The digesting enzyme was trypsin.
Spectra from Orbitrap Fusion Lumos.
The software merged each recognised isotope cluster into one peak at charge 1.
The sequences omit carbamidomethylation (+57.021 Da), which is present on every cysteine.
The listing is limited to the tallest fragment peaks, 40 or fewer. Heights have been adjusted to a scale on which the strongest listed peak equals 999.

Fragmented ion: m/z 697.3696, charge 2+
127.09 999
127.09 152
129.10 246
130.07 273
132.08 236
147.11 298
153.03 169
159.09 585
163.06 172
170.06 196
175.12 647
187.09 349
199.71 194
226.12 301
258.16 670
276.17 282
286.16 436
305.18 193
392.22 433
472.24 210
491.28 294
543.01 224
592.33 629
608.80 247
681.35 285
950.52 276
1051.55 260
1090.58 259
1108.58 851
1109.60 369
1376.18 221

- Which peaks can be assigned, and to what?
  147.11 → y1+ +K
305.18 → y3+ +SA
392.22 → y4+ +S
491.28 → y5+ +V
592.33 → y6+ +T
950.52 → y10+
1051.55 → y11+ +T
1108.58 → y12+ +G
286.16 → b2+ +VW
129.10 → y1-H2O+
1090.58 → y12-H2O+
258.16 → a2+
159.09 → imm(W)

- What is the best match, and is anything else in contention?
  VWGTGTTVTVSSAK
Confidence: 0.99
Runners-up: n/a

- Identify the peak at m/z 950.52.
  m/z 950.52 corresponds to y10+, i.e. the last 10 residues (GTTVTVSSAK), charge 1+.

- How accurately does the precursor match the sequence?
  Error in ppm: -0.2 (calculated m/z 697.3697).

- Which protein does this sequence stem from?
  Immmunoglobulin heavy chain variable region (U5JE79, Mus musculus), residues 102 to 115; number of other genes with the same peptide: 1.

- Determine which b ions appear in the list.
  b2.